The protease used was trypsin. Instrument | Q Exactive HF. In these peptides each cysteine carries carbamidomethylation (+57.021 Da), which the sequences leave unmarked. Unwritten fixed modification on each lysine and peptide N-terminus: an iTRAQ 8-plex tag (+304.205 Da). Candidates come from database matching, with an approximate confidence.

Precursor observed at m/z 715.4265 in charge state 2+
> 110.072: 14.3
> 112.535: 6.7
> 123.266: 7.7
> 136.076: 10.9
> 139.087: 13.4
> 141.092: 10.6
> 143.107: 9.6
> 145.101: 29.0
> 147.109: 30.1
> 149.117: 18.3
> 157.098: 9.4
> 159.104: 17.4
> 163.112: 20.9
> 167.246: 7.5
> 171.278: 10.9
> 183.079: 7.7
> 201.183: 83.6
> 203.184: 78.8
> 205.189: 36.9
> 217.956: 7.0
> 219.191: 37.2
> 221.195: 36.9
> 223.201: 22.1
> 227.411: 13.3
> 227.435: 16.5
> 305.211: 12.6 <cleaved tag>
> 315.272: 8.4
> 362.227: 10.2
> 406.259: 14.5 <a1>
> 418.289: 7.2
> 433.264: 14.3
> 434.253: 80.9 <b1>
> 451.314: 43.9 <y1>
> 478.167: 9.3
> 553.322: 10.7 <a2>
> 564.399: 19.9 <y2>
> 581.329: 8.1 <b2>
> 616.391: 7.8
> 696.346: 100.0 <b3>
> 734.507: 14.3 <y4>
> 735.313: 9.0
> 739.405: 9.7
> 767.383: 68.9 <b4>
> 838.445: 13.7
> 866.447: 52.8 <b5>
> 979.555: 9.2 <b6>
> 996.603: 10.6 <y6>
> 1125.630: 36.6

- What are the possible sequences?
  EFDAVLK
Match probability: 98%
Close rivals: nothing close

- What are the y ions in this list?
  y1, y2, y4 and y6.

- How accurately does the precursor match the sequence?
  Referenced to the computed m/z of 715.4292, the error is -3.7 ppm.

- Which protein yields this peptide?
  Carboxymethylenebutenolidase homolog (A0A8C2S4S6), residues 179 to 185; number of other genes with the same peptide: 5.